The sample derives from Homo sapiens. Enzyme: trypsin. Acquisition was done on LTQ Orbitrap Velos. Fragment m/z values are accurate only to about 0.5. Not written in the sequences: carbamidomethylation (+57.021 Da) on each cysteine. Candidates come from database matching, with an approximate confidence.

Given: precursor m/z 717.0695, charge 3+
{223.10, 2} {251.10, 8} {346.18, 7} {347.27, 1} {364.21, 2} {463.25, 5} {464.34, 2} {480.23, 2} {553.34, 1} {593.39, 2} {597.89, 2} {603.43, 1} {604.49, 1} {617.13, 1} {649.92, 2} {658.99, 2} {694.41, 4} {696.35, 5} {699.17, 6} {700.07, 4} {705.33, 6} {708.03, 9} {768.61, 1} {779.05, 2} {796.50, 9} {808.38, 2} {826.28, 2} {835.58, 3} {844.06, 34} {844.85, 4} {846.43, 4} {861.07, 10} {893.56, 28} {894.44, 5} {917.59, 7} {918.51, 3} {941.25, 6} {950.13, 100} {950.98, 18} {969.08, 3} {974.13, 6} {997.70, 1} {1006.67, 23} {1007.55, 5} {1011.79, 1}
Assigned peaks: y4 at 480.23, y5 +L at 593.39, y6 +T at 694.41, y7 +N at 808.38, y11^2 at 649.92, y14^2 +PER(+6.02) at 844.06, y15^2 +V at 893.56, y16^2 +L at 950.13, y17^2 +L at 1006.67, b2 +HL at 251.10, b3 +L at 364.21, b10^2 at 597.89, b3-18 at 346.18, a2 at 223.10
Sequence: HLLVPER(+6.02)ETLFNTLANNR(+6.02) - 0.99
Precursor mass error: +1.1 ppm | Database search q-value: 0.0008 | Species: Homo sapiens | Residues whose order the peaks leave open: P5-R7, E8-L10, A15-R18